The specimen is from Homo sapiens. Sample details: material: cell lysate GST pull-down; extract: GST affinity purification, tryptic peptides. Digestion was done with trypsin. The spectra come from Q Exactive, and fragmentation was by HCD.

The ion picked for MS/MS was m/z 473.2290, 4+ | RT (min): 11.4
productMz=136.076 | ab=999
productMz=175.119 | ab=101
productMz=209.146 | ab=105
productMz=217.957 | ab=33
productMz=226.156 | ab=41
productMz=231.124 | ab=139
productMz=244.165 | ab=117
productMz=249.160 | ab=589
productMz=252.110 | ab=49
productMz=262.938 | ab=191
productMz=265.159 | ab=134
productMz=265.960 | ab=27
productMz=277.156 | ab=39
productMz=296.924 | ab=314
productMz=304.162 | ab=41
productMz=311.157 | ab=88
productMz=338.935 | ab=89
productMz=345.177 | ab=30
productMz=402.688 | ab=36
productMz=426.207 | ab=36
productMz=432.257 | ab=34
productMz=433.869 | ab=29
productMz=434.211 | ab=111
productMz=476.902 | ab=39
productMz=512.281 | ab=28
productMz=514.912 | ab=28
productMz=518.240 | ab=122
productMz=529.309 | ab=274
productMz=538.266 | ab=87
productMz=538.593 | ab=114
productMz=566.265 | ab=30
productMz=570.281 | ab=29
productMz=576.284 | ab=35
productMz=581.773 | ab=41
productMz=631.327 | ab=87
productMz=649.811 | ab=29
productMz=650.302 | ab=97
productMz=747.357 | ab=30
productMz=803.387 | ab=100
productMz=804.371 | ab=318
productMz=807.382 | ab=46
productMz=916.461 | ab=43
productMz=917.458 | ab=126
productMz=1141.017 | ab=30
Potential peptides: unassigned